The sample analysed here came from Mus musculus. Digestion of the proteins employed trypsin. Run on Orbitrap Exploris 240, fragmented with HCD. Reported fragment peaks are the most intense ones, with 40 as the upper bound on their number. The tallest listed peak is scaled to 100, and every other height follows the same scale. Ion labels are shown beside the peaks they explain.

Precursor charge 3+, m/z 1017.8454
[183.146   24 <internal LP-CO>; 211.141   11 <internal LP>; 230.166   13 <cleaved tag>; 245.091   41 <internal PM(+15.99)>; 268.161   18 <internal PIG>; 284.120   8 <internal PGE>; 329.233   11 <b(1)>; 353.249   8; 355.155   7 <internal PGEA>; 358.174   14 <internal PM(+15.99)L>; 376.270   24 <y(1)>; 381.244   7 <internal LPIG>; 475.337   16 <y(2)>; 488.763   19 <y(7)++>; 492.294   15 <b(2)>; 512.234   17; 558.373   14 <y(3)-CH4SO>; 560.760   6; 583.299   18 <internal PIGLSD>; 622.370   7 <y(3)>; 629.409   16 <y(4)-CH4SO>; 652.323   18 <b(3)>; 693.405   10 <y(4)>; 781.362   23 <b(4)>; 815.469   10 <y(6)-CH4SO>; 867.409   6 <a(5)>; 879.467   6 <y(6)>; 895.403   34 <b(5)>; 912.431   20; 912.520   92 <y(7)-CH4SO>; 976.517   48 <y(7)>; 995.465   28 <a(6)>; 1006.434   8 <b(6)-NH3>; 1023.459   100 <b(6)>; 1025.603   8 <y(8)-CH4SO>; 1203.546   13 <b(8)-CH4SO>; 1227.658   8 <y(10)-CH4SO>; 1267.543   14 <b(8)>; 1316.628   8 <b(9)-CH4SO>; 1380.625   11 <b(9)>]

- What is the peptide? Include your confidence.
  (+229.16)-VYC(+57.02)ENQPM(+15.99)LPIGLSDIPGEAM(+15.99)VK(+229.16), 0.99

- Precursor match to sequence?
  Since the calculated m/z is 1017.8584, the error works out to -12.7 ppm.

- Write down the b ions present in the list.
  b1, b2, b3, b4, b5, b6, b8 and b9.